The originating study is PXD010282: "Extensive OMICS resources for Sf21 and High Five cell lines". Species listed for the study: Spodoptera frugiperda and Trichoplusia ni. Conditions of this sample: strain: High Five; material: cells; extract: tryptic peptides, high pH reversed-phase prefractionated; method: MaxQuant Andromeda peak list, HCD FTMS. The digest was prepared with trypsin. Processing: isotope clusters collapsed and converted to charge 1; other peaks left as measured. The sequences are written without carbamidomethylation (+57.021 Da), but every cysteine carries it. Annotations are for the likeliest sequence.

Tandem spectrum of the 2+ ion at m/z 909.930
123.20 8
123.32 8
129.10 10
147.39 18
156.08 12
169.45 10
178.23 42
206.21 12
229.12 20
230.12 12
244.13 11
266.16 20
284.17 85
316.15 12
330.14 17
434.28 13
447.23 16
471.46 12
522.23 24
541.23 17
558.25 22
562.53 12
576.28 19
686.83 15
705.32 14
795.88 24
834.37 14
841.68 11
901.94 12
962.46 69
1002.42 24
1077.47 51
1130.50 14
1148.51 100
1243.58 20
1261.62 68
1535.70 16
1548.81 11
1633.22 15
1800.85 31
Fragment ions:
y1-H2O+: 129.10
b2+: 229.12
DK internal: 244.13
y2-H2O+: 266.16
y2+: 284.17
b3+: 316.15
SNQ internal: 330.14
b5-NH3+: 541.23
b5+: 558.25
y4+: 576.28
y11-NH3++: 686.83
y5+: 705.32
y13++: 795.88
y6+: 834.37
y7+: 962.46
y8+: 1077.47
y9-H2O+: 1130.50
y9+: 1148.51
b11+: 1243.58
y10+: 1261.62
b13+: 1535.70
Top candidate: LDSNQLADKEEYEHK (confidence 0.99)
Modified residues: none
Chemical formula: C77H119N21O30
Share of listed intensity explained: 68%
Backbone bonds with an ion: 10 of 14
Precursor neutral mass: 1817.845 Da
Cleavage: one end was not made by the enzyme
Order not fixed by the main ion series: L1-D2, N4-Q5, Y12-E13, H14-K15